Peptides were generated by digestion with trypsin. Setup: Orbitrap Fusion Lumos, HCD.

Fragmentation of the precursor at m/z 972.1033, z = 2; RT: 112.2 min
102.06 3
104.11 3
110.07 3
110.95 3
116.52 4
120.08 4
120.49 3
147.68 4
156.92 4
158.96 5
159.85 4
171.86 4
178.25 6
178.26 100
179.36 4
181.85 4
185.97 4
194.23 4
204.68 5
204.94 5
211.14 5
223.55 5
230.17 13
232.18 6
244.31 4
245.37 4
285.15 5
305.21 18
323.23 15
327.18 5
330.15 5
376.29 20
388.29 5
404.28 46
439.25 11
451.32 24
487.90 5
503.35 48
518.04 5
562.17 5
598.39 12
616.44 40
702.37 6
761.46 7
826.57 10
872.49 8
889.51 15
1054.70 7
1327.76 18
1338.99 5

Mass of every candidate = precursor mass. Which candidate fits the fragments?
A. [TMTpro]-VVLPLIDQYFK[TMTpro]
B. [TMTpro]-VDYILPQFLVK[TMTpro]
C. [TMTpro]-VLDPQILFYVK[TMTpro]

[TMTpro]-VVLPLIDQYFK[TMTpro], choice A. Matches among the b and y ions: 9 for A, 2 for B and 2 for C.

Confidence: 99%
Fragment ions: 120.08 [immonium F]; 211.14 [internal-LP]; 305.21 [cleaved tag]; 376.29 [a1]; 404.28 [b1]; 439.25 [internal-PLID]; 451.32 [y1]; 503.35 [b2]; 598.39 [y2]; 616.44 [b3]; 761.46 [y3]; 826.57 [b5]; 872.49 [y4-NH3]; 889.51 [y4]; 1327.76 [y8]